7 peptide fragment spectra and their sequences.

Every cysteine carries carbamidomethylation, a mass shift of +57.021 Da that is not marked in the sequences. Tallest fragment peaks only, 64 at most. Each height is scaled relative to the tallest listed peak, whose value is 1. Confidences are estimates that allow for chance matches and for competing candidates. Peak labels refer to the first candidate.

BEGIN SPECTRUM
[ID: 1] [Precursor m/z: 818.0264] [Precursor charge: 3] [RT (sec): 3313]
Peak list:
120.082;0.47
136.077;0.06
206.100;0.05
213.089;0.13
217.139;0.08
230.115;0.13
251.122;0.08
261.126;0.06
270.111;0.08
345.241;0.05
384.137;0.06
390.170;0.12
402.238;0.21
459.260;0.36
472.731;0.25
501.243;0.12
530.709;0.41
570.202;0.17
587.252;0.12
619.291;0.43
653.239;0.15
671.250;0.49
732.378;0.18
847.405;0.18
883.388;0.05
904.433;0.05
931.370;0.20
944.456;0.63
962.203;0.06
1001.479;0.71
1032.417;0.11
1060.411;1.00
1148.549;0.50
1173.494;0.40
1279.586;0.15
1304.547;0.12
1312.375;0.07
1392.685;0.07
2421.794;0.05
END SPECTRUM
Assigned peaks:
* 402.238 = y4
* 459.260 = y5 +G
* 619.291 = y6 +C
* 732.378 = y7 +I
* 847.405 = y8 +D
* 944.456 = y9 +P
* 472.731 = y9^2
* 1001.479 = y10 +G
* 501.243 = y10^2
* 1148.549 = y11 +F
* 1279.586 = y12 +M
* 1392.685 = y13 +I
* 384.137 = b3 +DMH
* 570.202 = b5 +GE
* 671.250 = b6 +T
* 931.370 = b8 +PY
* 1060.411 = b9 +E
* 530.709 = b9^2
* 1173.494 = b10 +I
* 587.252 = b10^2
* 1304.547 = b11 +M
* 653.239 = b6-H2O
* 1032.417 = a9
* 213.089 = int(PD)
* 261.126 = int(PY)
* 270.111 = int(GPD)
* 390.170 = int(PYE)
* 120.082 = immonium F
* 136.077 = immonium Y
Top hit: DMHGETPYEIMFGPDICGPGTK (prob. 99%)

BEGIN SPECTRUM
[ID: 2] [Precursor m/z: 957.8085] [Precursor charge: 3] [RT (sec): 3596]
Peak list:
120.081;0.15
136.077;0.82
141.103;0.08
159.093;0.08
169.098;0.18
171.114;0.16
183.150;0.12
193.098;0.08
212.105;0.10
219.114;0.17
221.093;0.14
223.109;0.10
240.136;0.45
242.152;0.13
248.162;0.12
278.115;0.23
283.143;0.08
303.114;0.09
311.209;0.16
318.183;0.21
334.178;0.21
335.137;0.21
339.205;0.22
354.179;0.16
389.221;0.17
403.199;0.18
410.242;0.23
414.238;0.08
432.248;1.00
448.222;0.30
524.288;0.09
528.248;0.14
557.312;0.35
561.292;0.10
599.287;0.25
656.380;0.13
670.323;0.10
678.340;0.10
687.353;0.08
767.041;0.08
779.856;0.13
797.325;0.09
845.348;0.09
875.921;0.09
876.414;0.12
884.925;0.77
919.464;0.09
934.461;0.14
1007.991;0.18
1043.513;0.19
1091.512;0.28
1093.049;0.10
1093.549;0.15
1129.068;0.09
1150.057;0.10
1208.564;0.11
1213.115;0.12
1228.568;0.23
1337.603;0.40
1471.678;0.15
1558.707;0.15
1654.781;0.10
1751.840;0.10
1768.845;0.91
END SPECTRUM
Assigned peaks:
* 248.162 = y2 +TK
* 432.248 = y4 +PS
* 561.292 = y5 +E
* 919.464 = y8 +NML
* 1091.512 = y10 +GD
* 1228.568 = y11 +H
* 1471.678 = y13 +GW
* 1558.707 = y14 +S
* 779.856 = y14^2
* 1768.845 = y16 +PI
* 884.925 = y16^2
* 934.461 = y17^2 +V
* 1007.991 = y18^2 +F
* 1043.513 = y19^2 +A
* 1093.049 = y20^2 +V
* 171.114 = b2 +IG
* 334.178 = b3 +Y
* 448.222 = b4 +N
* 687.353 = b7 +PAA
* 159.093 = y3-H2O^2
* 414.238 = y4-H2O
* 875.921 = y16-H2O^2
* 876.414 = y16-NH3^2
* 528.248 = b5-NH3
* 599.287 = b6-NH3
* 670.323 = b7-NH3
* 141.103 = int(PA-CO)
* 169.098 = int(PA)
* 193.098 = int(GY-CO)
* 212.105 = int(NP)
* 219.114 = int(AF)
* 221.093 = int(GY)
* 240.136 = int(PAA)
* 242.152 = int(AAV)
* 278.115 = int(YN)
* 283.143 = int(NPA)
* 318.183 = int(VAF)
* 335.137 = int(GYN)
* 339.205 = int(PAAV)
* 354.179 = int(NPAA)
* 389.221 = int(AVAF)
* 410.242 = int(PAAVA)
* 557.312 = int(PAAVAF)
* 678.340 = int(PISGWH)
* 120.081 = immonium F
* 136.077 = immonium Y
* 1093.549 = y20^2 M+1
Top hit: IGYNPAAVAFVPISGWHGDNMLEPSTK (prob. 99%)

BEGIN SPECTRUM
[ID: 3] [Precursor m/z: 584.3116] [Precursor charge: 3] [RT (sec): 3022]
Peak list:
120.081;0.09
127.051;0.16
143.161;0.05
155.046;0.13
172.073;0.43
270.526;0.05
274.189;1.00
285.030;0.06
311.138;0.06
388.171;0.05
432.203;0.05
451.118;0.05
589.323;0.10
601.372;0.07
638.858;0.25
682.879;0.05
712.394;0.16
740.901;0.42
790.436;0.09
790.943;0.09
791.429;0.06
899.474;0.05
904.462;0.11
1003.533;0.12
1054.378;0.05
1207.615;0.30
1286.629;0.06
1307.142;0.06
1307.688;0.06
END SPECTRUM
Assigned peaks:
* 274.189 = y2 +VR
* 601.372 = y5 +LVD
* 589.323 = y10^2
* 638.858 = y11^2 +V
* 712.394 = y12^2 +F
* 740.901 = y13^2 +G
* 790.436 = y14^2 +V
* 172.073 = b2 +GN
* 155.046 = b2-NH3
* 311.138 = b4-NH3
* 120.081 = immonium F
* 790.943 = y14^2 M+1
Top hit: GNVGFVFTRGDLVDVR (prob. 90%)

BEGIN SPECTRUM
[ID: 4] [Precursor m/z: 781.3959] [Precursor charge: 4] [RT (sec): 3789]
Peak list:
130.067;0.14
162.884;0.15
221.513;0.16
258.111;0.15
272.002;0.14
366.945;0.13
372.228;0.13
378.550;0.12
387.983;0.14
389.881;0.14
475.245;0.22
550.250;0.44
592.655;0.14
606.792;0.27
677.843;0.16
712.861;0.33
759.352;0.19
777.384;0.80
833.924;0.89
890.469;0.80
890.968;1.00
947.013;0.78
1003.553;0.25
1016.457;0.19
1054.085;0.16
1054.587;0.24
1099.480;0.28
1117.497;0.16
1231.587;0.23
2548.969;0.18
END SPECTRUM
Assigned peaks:
* 475.245 = y3 +WNR
* 712.861 = y11^2
* 777.384 = y12^2 +E
* 833.924 = y13^2 +L
* 890.469 = y14^2 +L
* 947.013 = y15^2 +L
* 1003.553 = y16^2 +L
* 1054.085 = y17^2 +T
* 759.352 = b6
* 1016.457 = b8 +QE
* 1117.497 = b9 +T
* 1099.480 = b9-H2O
* 550.250 = b9-H2O^2
* 606.792 = b10-H2O^2
* 258.111 = int(EQ)
* 890.968 = y14^2 M+1
* 1054.587 = y17^2 M+1
Top hit: GREWTEQETLLLLEALELHRDDWNR (prob. 90%)

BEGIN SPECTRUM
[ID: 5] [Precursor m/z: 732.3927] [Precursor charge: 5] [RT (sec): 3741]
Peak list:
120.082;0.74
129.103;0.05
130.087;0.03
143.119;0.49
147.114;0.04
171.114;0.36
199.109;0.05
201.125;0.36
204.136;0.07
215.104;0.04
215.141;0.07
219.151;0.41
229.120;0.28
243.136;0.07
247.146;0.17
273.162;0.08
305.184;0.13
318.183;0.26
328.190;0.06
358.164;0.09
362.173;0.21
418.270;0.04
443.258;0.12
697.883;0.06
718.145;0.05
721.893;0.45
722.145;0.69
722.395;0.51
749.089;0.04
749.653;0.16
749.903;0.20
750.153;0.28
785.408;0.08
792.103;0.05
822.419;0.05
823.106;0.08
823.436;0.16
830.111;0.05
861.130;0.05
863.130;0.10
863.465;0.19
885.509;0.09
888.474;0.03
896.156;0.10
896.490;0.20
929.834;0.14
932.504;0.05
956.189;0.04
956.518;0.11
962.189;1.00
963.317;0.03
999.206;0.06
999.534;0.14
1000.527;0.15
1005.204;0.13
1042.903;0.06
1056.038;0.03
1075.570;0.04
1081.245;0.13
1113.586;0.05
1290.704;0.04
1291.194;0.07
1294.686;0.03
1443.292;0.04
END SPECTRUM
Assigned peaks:
* 147.114 = y1 +K
* 204.136 = y2 +G
* 305.184 = y3 +T
* 418.270 = y4 +I
* 885.509 = y8
* 443.258 = y8^2
* 830.111 = y21^3
* 863.130 = y22^3 +V
* 896.156 = y23^3 +V
* 929.834 = y24^3 +T
* 962.189 = y25^3 +P
* 1005.204 = y26^3 +E
* 1042.903 = y27^3 +L
* 1081.245 = y28^3 +D
* 171.114 = b2 +AV
* 318.183 = b3 +F
* 1000.527 = b26^3
* 129.103 = y1-H2O
* 130.087 = y1-NH3
* 201.125 = y4-NH3^2
* 143.119 = a2
* 199.109 = int(PT)
* 215.104 = int(VD)
* 215.141 = int(IT)
* 219.151 = int(VF-CO)
* 229.120 = int(DL)
* 243.136 = int(LE)
* 247.146 = int(VF)
* 328.190 = int(VDL)
* 358.164 = int(DLE)
* 362.173 = int(FVD)
* 120.082 = immonium F
* 863.465 = y22^3 M+1
* 896.490 = y23^3 M+1
Top hit: AVFVDLEPTVVDEVRTGTYRQLFHPEQLITGK (prob. 99%)

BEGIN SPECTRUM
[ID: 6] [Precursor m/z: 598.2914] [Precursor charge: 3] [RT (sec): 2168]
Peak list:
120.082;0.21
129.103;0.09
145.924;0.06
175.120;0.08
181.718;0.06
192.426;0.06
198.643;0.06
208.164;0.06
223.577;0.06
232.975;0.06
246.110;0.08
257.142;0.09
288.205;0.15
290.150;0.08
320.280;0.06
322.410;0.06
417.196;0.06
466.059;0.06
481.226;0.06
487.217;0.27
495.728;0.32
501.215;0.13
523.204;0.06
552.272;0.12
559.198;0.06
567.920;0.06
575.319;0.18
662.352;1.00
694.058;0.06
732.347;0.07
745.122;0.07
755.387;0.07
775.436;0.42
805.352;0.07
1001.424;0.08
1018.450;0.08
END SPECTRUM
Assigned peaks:
* 175.120 = y1 +R
* 288.205 = y2 +L
* 575.319 = y5 +SAE
* 662.352 = y6 +S
* 775.436 = y7 +I
* 1018.450 = b9
* 1001.424 = b9-NH3
* 501.215 = b9-NH3^2
* 257.142 = a2
* 246.110 = int(SSA)
* 120.082 = immonium F
Top hit: HFDKDGNGFISSAELR (prob. 90%)

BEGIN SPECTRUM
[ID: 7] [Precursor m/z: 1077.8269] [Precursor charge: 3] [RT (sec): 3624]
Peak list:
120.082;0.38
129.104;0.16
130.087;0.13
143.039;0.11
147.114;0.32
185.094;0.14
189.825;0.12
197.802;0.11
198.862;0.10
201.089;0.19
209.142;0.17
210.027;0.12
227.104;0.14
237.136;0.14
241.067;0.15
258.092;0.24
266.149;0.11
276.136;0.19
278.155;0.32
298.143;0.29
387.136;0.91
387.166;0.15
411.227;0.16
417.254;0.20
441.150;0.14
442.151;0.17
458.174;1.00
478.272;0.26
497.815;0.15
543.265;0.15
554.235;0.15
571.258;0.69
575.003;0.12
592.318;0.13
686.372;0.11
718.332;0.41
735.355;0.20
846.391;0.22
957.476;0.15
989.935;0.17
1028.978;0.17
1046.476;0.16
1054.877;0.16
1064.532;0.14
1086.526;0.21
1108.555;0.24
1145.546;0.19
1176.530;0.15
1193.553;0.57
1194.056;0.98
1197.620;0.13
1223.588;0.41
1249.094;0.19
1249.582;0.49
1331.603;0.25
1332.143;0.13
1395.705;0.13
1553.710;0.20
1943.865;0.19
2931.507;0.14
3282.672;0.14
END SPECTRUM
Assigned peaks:
* 147.114 = y1 +K
* 278.155 = y2 +M
* 478.272 = y4 +SI
* 592.318 = y5 +N
* 957.476 = y8 +TTY
* 1086.526 = y9 +E
* 1223.588 = y10 +H
* 1553.710 = y13 +CGI
* 1193.553 = y21^2
* 258.092 = b2 +CP
* 387.136 = b3 +E
* 458.174 = b4 +A
* 571.258 = b5 +L
* 718.332 = b6 +F
* 846.391 = b7 +Q
* 129.104 = y1-H2O
* 130.087 = y1-NH3
* 543.265 = a5
* 185.094 = int(PS)
* 201.089 = int(EA)
* 227.104 = int(PE)
* 276.136 = int(FQ)
* 298.143 = int(PEA)
* 411.227 = int(PEAL)
* 120.082 = immonium F
* 1194.056 = y21^2 M+1
Top hit: CPEALFQPSFLGMEACGIHETTYNSIMK (prob. 99%)

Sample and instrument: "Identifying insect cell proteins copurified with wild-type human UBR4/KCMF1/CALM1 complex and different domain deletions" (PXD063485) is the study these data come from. Sample origin: Trichoplusia ni. Human UBR4/KCMF1/CALM1 E4 ubiquitin ligase complexes (wild type and deletions of the KCMF1 ZZ-DZB domain, the UBR4 BS2 domain or the UBR4 UBL domain) were purified from insect cells. LC-MS identified insect proteins that copurify with the complexes, looking for proteins lost on domain deletion. Digests with three proteases were used to map the native N-termini of the copurified proteins. Each run is a combined search result covering several complex variants. Complexes overexpressed in High Five cells, purified by HisTrap and size-exclusion chromatography; in-solution urea denaturation, DTT/IAA, digestion with trypsin, LysC or AspN (semi-specific N-terminal search); Orbitrap Exploris 480. Recorded for this sample: strain: High Five cells; material: purified recombinant human UBR4/KCMF1/CALM1 complex with copurified insect proteins; extract: HisTrap affinity and size-exclusion purification. Digestion was done with trypsin. Fragmentation was carried out by HCD, with Orbitrap Exploris 480 as the instrument.